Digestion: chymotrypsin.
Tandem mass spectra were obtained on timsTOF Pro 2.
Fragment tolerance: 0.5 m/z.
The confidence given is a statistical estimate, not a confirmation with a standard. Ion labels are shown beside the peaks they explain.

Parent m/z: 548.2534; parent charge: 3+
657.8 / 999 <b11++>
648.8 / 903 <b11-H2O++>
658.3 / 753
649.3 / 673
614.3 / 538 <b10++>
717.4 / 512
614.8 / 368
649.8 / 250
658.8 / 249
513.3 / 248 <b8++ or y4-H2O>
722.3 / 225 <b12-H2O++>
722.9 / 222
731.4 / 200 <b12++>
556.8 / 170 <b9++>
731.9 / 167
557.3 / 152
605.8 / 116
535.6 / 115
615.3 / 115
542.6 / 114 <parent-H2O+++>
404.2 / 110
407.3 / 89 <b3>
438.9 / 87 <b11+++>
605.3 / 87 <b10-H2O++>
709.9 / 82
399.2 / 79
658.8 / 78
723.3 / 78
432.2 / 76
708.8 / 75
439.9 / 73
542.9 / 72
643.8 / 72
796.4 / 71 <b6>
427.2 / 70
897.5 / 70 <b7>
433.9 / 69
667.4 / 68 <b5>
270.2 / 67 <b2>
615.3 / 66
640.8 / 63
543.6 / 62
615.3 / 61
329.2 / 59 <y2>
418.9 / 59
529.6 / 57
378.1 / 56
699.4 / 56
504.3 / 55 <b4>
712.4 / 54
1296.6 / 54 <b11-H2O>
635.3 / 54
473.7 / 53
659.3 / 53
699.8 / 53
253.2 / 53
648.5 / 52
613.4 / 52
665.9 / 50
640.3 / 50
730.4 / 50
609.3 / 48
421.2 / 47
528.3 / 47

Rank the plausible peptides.
1. IRHPYETQSDSFY (prob. 99%)

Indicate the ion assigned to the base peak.
m/z 657.8 is labelled b11++, which refers to the first 11 residues (IRHPYETQSDS), charge 2+.